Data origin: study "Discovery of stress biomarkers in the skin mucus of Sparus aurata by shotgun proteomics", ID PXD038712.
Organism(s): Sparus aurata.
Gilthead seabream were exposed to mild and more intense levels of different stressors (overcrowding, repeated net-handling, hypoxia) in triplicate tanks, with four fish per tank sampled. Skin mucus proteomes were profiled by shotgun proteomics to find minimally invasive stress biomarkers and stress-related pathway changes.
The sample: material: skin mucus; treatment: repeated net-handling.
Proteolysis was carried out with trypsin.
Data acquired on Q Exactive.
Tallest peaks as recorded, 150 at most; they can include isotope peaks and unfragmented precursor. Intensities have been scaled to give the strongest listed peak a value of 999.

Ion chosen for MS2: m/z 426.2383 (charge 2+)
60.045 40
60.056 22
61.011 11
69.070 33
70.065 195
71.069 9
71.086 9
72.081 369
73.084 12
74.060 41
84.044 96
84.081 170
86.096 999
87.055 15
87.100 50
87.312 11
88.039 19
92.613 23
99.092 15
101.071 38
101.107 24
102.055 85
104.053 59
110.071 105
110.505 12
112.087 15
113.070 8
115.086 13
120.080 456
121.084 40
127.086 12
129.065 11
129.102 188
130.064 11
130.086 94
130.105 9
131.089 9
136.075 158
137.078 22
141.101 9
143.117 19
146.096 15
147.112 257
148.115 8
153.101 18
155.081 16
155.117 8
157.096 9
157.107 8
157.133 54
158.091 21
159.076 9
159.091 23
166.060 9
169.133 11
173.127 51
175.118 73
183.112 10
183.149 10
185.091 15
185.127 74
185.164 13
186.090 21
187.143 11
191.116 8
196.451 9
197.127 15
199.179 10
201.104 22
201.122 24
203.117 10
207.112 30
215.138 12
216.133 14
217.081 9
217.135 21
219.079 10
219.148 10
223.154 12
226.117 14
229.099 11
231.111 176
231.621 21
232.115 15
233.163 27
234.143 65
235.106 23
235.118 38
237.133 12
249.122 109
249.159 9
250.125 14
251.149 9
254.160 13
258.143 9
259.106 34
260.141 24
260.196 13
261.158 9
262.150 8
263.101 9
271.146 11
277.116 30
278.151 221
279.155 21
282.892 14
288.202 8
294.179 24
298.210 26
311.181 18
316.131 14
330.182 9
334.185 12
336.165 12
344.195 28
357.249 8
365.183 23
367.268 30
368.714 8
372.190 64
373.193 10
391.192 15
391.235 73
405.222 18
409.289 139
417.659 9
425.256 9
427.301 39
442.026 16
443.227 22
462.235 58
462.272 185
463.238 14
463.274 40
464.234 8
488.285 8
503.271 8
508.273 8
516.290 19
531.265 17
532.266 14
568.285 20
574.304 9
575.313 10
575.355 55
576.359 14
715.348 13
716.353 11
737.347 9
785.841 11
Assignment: EFLALMK
Match probability: 65%
Other candidates: EFIAIMK 30%
Interpreted peaks for the leading candidate:
Imm-L/I: 86.096
Imm-F: 120.080
y1: 147.112
y2: 278.151
y1-H2O: 129.102
y4: 462.272
Imm-K-NH3: 84.081
a2: 249.122
Imm-E-H2O: 84.044
y1-NH3: 130.086
a1: 102.055
internal-LA: 185.127
y3: 391.235
b3-H2O: 372.190
Imm-M: 104.053
y5: 575.355
internal-LA-CO: 157.133
Imm-L/I iso1: 87.100
y4 iso1: 463.274
Imm-F iso1: 121.084
b2-H2O: 259.106
b2: 277.116
internal-FL-CO: 233.163
internal-LAL: 298.210
Imm-K: 101.107
y2-H2O: 260.141
b4-H2O: 443.227
y2 iso1: 279.155
y5 iso1: 576.359
a2 iso1: 250.125
b3-H2O iso1: 373.193
y1-H2O iso1: 130.105
y1-NH3 iso1: 131.089
internal-FL: 261.158
y1 iso1: 148.115